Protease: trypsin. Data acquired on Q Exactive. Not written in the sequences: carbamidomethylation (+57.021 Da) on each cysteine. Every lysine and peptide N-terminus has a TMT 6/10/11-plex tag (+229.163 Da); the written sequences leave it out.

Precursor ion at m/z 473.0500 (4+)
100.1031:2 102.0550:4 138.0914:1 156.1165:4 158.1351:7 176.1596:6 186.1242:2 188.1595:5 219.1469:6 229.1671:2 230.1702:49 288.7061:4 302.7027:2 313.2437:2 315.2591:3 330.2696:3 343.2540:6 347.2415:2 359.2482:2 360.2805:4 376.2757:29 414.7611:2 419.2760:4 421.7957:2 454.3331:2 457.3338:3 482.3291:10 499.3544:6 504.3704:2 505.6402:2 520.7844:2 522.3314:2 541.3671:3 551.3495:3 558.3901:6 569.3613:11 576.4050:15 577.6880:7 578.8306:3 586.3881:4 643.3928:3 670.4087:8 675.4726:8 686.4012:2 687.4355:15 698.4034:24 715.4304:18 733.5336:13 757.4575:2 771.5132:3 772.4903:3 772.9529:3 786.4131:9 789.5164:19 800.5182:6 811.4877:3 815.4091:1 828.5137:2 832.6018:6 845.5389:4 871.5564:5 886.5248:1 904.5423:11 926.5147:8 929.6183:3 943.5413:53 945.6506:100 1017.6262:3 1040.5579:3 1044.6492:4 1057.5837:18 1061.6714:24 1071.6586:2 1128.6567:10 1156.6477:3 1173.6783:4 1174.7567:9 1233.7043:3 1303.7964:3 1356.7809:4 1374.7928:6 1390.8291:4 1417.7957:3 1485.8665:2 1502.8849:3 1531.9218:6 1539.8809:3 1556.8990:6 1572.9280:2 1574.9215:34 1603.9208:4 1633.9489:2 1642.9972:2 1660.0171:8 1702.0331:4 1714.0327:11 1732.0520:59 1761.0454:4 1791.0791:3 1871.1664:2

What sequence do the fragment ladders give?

The precursor appears at m/z 473.0500 with charge 4+; its neutral mass is 1888.171 Da.

y ions read from the C-terminal end; the starting point is water plus a proton (19.018):
y1 376.2757: +357.2579 = K(+229.16)
y2 733.5336: +357.2579 = K(+229.16)
y3 832.6018: +99.0682 = V
y5 1061.6714: +229.0696 = possibly D + N
y6 1174.7567: +113.0853 = L/I
y7 1303.7964: +129.0397 = E
y8 1390.8291: +87.0327 = S
Gap from the last y ion to MH+: 498.35 = possibly L/I + R, after taking off the terminal +229.16

Stepping through the b ions from the N-terminus, beginning from a proton (1.007):
b1 343.2540: +342.2467 = L/I with the terminal +229.16
b2 499.3544: +156.1004 = R
b3 586.3881: +87.0337 = S
b4 715.4304: +129.0423 = E
b5 828.5137: +113.0833 = L/I
b6 943.5413: +115.0276 = D
b7 1057.5837: +114.0424 = N
b8 1156.6477: +99.0640 = V
Gap from the last b ion to MH+ - H2O: 714.52 = possibly K(+229.16) + K(+229.16)

Match = LRSEIDNVKK, mass (calc.) = 1888.171 Da. The masses do not tell L from I, so that choice is not read from the ladders.

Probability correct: 99%
Peak identities: 943.5413 (b6), 230.1702 (tag ion), 376.2757 (y1), 1061.6714 (y5), 698.4034 (b4-NH3), 715.4304 (b4), 1057.5837 (b7), 687.4355 (a4), 733.5336 (y2), 569.3613 (b3-NH3), 482.3291 (b2-NH3), 1128.6567 (a8), 1174.7567 (y6), 926.5147 (b6-NH3), 832.6018 (y3), 558.3901 (a3), 499.3544 (b2), 343.2540 (b1), 800.5182 (a5), 586.3881 (b3), 102.0550 (E immonium), 1044.6492 (y5-NH3), 1390.8291 (y8), 1040.5579 (b7-NH3), 578.8306 (b8²⁺), 811.4877 (b5-NH3), 315.2591 (a1), 1156.6477 (b8), 1303.7964 (y7), 643.3928 (y7-H2O²⁺), 929.6183 (y4-NH3), 757.4575 (b9²⁺), 359.2482 (y1-NH3), 522.3314 (y5-H2O²⁺), 414.7611 (b5²⁺), 828.5137 (b5), 520.7844 (b7-NH3²⁺), 686.4012 (internal-DNVK)